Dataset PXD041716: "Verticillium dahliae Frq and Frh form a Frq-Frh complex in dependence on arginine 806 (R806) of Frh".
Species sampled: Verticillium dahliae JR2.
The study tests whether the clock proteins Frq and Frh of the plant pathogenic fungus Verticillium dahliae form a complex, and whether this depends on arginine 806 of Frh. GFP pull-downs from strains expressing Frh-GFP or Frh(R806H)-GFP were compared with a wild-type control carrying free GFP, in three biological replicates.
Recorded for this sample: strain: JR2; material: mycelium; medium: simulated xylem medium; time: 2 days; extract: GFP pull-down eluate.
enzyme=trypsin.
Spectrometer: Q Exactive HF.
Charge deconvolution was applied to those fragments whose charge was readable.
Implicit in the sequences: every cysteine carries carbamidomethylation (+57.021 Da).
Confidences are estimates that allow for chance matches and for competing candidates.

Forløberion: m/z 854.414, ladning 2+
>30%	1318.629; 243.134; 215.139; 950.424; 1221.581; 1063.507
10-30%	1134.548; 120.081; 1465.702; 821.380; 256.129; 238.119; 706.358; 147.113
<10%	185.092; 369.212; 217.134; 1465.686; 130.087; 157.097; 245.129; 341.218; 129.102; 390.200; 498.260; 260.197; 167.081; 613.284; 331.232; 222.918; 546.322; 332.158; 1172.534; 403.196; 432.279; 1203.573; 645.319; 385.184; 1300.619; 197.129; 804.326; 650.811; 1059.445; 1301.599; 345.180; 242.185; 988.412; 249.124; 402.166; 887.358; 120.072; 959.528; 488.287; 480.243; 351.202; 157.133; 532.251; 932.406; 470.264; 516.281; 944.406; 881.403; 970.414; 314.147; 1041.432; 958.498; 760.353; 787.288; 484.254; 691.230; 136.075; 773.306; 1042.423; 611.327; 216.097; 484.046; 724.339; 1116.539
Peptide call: LEFPSALEDCNTAIK (99%)
Mods: only the fixed ones | Molecular formula: C74H118N18O26S | Calculated mass: 1706.8185 Da | Bonds covered: 13 of 14 | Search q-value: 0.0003 | Source protein: STI1 domain-containing protein (BJF96_g9530, A0A2J8DBF0) | Species: Verticillium dahliae | Specificity: one end was not made by the enzyme | Residues whose order the peaks leave open: L1-E2
Ion assignments: immonium F 120.081, y(1)-18 129.102, y(1)-17 130.087, y(1) 147.113, int(PS-28) 157.097, int(PS-18) 167.081, int(PS) 185.092, a(2) 215.139, int(NT) 216.097, int(FP-28) 217.134, int(PSA-18) 238.119, y(2)-18 242.185, b(2) 243.134, int(FP) 245.129, int(PSA) 256.129, y(2) 260.197, int(FPS-18) 314.147, y(3) 331.232, int(FPS) 332.158, int(PSAL) 369.212, b(3) 390.200, int(FPSA) 403.196, y(4) 432.279, y(9)^2+ 532.251, y(5) 546.322, int(PSALED) 613.284, b(6) 645.319, y(12)-18^2+ 650.811, y(6) 706.358, y(13)-18^2+ 724.339, y(7) 821.380, y(8)-18 932.406, y(8) 950.424, y(9) 1063.507, y(10)-18 1116.539, y(10) 1134.548, y(11)-18 1203.573, y(11) 1221.581, y(12)-18 1300.619, y(12)-17 1301.599, y(12) 1318.629, y(13) 1465.702